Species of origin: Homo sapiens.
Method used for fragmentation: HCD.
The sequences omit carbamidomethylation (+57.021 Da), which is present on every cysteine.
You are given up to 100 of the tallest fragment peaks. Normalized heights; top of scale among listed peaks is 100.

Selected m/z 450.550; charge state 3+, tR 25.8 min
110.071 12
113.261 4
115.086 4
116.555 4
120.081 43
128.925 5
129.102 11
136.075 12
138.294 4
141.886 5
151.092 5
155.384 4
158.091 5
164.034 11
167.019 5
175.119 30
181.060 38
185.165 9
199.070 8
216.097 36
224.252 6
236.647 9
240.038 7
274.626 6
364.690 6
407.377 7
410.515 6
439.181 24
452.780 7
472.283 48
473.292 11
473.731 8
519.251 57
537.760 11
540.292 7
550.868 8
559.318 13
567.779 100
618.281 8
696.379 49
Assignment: SQPPEDHSPISR (prob. 99%)
Formula: C56H88N18O21; Cleavages seen: 6 of 11; Source protein: BTB/POZ domain-containing protein KCTD9 (KCTD9, Q7L273); Residues: 191-202; Organism: Homo sapiens
Annotated peaks:
175.119	y1 +R
472.283	y4 +PIS
236.647	y4^2+
559.318	y5 +S
696.379	y6 +H
519.251	y9^2+ +PED
567.779	y10^2+ +P
216.097	b2 +SQ
158.091	y1-NH3
199.070	b2-NH3
439.181	internal-PPED
110.071	imm(H)